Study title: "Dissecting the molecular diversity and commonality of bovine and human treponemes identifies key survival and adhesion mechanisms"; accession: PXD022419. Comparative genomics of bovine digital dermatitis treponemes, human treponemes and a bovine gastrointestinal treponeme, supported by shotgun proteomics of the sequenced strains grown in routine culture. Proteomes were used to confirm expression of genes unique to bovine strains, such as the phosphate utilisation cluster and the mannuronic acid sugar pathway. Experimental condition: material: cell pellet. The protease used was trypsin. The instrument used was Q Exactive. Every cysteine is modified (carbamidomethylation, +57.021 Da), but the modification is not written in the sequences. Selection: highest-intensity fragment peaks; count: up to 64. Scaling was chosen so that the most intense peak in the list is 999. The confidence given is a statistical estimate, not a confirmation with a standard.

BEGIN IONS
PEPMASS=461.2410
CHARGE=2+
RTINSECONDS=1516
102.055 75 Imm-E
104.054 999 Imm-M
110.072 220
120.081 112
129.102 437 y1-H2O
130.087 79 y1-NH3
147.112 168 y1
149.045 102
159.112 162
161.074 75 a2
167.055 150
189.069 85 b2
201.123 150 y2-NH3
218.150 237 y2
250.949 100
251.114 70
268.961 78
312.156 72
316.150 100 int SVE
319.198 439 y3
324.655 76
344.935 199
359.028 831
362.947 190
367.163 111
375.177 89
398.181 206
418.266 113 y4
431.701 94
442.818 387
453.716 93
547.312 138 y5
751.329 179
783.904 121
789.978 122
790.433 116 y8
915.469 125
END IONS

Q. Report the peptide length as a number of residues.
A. 9 residues.

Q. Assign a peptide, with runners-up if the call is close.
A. MGSVEVTAK
Probability: 0.99
Runners-up: n/a